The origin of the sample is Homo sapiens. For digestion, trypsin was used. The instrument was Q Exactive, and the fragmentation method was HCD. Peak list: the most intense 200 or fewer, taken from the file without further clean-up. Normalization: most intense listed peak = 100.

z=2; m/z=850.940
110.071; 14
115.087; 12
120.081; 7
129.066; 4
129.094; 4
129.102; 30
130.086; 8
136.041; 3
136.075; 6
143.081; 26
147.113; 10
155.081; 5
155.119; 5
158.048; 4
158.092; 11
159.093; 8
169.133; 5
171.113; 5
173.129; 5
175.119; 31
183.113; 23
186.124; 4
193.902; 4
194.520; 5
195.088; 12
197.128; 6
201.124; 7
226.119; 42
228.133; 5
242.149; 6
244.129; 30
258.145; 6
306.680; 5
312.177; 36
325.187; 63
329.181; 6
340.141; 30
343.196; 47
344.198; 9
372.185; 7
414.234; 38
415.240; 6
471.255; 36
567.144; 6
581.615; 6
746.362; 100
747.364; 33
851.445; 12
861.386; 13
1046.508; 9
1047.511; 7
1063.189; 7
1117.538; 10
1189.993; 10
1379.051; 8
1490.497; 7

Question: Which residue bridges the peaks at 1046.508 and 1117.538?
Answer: The residue matching the gap of 71.030 is alanine (A), residue mass 71.037.

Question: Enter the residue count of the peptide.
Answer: 16 residues in total.

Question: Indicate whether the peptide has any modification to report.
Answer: Yes, it is modified: carbamylation on the N-terminus and carbamidomethylation on C14.

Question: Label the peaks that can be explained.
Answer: 115.087 a1, 129.066 AG internal, 143.081 b1, 158.092 y1-NH3, 169.133 PV-CO internal, 171.113 VA internal, 173.129 TV-CO internal, 175.119 y1, 183.113 TV-H2O internal, 186.124 GK internal, 197.128 PV internal, 201.124 TV internal, 226.119 b2-H2O, 228.133 VQ internal, 242.149 AGL internal, 244.129 b2, 325.187 b3-H2O, 329.181 TVAG internal, 343.196 b3, 344.198 b3 isotope, 372.185 AGKD internal, 414.234 b4, 415.240 b4 isotope, 471.255 b5, 746.362 y6, 747.364 y6 isotope, 861.386 y7, 1046.508 y9, 1047.511 y9 isotope, 1117.538 y10

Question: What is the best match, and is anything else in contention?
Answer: [Carbamyl]-VTVAGLAGKDPVQC[Carbamidomethyl]SR (highly likely, 90%)

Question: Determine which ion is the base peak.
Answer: That's y6 at m/z 746.362, in other words the last 6 residues (PVQCSR), charge 1+.

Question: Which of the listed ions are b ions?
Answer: b1, b2, b3, b4 and b5.